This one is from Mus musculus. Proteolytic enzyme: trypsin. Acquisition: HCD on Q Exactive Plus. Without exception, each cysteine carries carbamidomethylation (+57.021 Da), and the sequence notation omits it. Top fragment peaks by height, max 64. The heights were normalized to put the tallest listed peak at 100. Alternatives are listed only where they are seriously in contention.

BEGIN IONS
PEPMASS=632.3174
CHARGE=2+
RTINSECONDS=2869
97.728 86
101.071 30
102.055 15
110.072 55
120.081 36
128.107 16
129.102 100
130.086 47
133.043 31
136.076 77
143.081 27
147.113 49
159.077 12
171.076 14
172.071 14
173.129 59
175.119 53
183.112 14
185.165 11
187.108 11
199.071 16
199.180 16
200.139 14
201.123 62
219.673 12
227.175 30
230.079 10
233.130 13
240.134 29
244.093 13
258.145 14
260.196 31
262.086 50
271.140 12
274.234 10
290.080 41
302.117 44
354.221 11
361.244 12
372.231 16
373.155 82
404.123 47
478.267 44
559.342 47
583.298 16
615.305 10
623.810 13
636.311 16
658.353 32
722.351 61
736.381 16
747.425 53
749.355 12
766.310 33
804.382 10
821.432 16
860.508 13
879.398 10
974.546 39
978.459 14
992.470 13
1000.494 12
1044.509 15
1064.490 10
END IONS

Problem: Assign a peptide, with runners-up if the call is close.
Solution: CENLSTPTTLK
Estimated confidence: 0.99

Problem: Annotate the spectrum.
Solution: 147.113: y1, 260.196: y2, 361.244: y3, 559.342: y5, 747.425: y7, 860.508: y8, 974.546: y9, 290.080: b2, 404.123: b3, 129.102: y1-H2O, 130.086: y1-NH3, 133.043: a1, 262.086: a2, 102.055: immonium E